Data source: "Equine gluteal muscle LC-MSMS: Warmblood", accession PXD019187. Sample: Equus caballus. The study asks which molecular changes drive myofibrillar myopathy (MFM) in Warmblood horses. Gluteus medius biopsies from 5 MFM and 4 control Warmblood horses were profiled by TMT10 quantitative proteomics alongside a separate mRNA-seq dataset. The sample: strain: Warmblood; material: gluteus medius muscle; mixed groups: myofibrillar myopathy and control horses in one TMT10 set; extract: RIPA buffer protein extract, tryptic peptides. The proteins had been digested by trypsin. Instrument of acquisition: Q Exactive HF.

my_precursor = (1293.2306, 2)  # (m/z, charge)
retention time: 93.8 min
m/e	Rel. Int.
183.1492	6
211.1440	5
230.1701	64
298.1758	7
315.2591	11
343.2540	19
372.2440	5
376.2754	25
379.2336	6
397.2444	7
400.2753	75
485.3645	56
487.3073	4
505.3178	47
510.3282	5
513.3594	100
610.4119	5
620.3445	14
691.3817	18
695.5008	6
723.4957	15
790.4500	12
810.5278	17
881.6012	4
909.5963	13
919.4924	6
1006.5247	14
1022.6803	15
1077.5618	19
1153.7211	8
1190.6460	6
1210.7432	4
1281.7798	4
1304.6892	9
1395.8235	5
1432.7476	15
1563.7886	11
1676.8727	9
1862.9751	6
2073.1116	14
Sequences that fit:
1) [+229.1629]-LGIPISVLMGANIASEVADEK[+229.1629] - 99%
Error: -3.3 ppm
Marked peaks: {"b3": 513.36, "b2": 400.28, "tag ion": 230.17, "a3": 485.36, "y2": 505.32, "y1": 376.28, "b1": 343.25, "y8": 1077.56, "y4": 691.38, "b6": 810.53, "b8": 1022.68, "y12": 1432.75, "b5": 723.50, "y18": 2073.11, "y3": 620.34, "y7": 1006.52, "b7": 909.60, "y5": 790.45, "a1": 315.26, "y13": 1563.79, "y14": 1676.87, "y10": 1304.69, "b9": 1153.72, "int PISV": 397.24, "int PIS": 298.18, "a5": 695.50, "y16": 1862.98, "y6": 919.49, "y9": 1190.65, "int IP-CO": 183.15, "int PISVL": 510.33, "b12": 1395.82, "int IP": 211.14, "b4": 610.41, "a7": 881.60, "y2-H2O": 487.31, "b10": 1210.74, "b11": 1281.78}